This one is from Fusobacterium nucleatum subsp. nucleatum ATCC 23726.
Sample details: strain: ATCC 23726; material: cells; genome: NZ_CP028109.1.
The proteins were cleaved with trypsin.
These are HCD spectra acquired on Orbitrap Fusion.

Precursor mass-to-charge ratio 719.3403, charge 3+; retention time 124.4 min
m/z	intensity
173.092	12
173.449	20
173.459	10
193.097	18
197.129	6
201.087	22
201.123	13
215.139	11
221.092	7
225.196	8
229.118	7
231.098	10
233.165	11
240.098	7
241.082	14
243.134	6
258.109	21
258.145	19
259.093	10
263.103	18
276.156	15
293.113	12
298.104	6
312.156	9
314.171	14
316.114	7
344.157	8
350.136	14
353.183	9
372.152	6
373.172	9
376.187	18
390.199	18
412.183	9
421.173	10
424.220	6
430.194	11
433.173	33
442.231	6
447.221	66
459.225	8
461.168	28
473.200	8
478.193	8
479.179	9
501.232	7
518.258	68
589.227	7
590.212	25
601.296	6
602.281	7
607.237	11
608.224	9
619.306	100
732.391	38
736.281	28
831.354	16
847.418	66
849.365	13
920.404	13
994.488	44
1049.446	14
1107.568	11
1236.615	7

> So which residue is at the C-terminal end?
K = lysine.

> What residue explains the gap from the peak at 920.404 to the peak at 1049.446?
The distance between the peaks is 129.042, which fits the residue mass of glutamate (E), 129.043.

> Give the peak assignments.
276.156 y2, 390.199 y3, 447.221 y4, 518.258 y5, 619.306 y6, 732.391 y7, 847.418 y8, 994.488 y9, 1107.568 y10, 1236.615 y11, 259.093 b2, 316.114 b3, 479.179 b4, 608.224 b5, 736.281 b6, 849.365 b7, 920.404 b8, 1049.446 b9, 258.145 y2-H2O, 373.172 y3-NH3, 430.194 y4-NH3, 501.232 y5-NH3, 601.296 y6-H2O, 602.281 y6-NH3, 241.082 b2-H2O, 298.104 b3-H2O, 461.168 b4-H2O, 590.212 b5-H2O, 831.354 b7-H2O, 231.098 a2, 173.092 int TA, 193.097 int GY-CO, 197.129 int IT-H2O, 201.087 int AE, 201.123 int DI-CO, 215.139 int IT, 221.092 int GY, 229.118 int DI, 240.098 int EQ-H2O, 243.134 int EL, 258.109 int EQ, 263.103 int FD, 293.113 int YE, 314.171 int IAE, 344.157 int TAGN, 350.136 int EGY, 372.152 int AGNE, 376.187 int LFD, 421.173 int YEQ, 442.231 int EQIA, 478.193 int GYEQ

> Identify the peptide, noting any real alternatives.
EEGYEQIAELFDITAGNEK
Estimated confidence: 0.99

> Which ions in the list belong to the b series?
b2, b3, b4, b5, b6, b7, b8 and b9.